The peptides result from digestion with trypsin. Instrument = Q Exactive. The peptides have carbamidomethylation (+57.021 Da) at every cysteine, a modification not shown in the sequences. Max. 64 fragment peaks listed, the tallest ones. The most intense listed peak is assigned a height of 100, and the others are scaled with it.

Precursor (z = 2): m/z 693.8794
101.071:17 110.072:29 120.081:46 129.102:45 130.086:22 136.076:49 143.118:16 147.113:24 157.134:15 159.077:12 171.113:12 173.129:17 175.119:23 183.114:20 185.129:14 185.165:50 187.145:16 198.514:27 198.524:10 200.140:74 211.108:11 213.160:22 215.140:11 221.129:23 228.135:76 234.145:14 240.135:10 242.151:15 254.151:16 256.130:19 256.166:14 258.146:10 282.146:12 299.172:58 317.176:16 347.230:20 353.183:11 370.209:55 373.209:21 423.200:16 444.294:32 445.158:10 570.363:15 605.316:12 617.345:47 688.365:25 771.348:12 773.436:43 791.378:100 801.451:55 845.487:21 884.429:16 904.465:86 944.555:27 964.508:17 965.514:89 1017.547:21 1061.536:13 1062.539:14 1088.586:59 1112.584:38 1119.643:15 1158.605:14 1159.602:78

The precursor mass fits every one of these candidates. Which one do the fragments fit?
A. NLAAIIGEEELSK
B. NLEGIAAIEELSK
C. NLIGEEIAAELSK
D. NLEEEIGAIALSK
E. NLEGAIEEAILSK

It is A, NLAAIIGEEELSK. b and y ions that find a matching peak: 11 for A, 6 for B, 5 for C, 5 for D and 5 for E.

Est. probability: 99%
Peak identities:
- y1-H2O, 129.10
- y1-NH3, 130.09
- y1, 147.11
- a2, 200.14
- b2-NH3, 211.11
- b2, 228.14
- y2, 234.15
- int. LAA, 256.17
- b3-NH3, 282.15
- b3, 299.17
- y3, 347.23
- b4-NH3, 353.18
- b4, 370.21
- int. GEEE, 445.16
- y5, 605.32
- y7, 791.38
- y8, 904.47
- y9, 1017.55
- y10, 1088.59